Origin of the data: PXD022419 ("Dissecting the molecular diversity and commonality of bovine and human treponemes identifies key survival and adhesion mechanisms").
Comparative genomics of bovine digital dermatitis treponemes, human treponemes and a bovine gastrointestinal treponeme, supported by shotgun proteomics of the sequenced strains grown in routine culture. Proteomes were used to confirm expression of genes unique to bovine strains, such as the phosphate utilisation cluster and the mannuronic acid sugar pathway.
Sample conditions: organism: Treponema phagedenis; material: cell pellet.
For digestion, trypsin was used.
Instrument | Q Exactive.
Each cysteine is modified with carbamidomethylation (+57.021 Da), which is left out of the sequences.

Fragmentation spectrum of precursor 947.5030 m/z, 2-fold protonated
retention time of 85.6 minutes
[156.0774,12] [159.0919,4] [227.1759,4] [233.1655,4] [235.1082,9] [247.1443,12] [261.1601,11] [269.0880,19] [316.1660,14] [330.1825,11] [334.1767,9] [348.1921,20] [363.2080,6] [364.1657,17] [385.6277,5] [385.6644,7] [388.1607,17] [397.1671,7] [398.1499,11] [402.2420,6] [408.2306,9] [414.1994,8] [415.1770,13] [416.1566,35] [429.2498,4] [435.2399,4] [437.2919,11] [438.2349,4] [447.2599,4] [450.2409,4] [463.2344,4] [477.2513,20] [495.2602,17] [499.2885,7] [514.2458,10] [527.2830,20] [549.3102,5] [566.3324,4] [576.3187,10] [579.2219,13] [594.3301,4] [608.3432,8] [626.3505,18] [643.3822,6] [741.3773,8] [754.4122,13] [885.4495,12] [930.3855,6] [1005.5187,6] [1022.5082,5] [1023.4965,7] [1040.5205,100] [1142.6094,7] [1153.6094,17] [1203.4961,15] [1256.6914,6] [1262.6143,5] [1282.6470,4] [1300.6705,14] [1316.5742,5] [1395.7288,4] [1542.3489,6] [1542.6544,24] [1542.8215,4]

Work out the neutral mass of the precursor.
1892.991 Da. Working: subtract the proton mass 1.00728 from the m/z, then multiply by 2.

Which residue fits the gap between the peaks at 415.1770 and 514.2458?
For a gap of 99.0688, the match is valine (V), with residue mass 99.0684.

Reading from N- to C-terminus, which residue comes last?
Histidine, written H.

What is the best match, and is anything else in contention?
VFSFLFIPTTNLVQMH
Chance of being right: 99%
Runners-up: none

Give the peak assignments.
y1 +H (156.0774), y3 +QM (415.1770), y4 +V (514.2458), y6 +NL (741.3773), y9 +PTT (1040.5205), y11 +FI (1300.6705), b2 +VF (247.1443), b3 +S (334.1767), b5 +FL (594.3301), y3-H2O (397.1671), y3-NH3 (398.1499), y9-H2O (1022.5082), y9-NH3 (1023.4965), y13-H2O (1542.8215), b3-H2O (316.1660), b4-H2O (463.2344), b5-H2O (576.3187), a5 (566.3324), int. SFL-H2O (330.1825), int. SFL (348.1921), int. FLF (408.2306), int. PTTN (414.1994), int. FSFL (495.2602), int. PTTNL (527.2830), int. PTTNLV (626.3505)

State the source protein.
Lipoprotein (FUT82_13940, A0A0B7GWM5, Treponema phagedenis), residues 56 to 71.

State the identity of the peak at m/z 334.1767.
m/z 334.1767 represents b3, namely the first 3 residues (VFS), charge 1+.

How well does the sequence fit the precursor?
Calc. m/z 947.5002, error +2.9 ppm.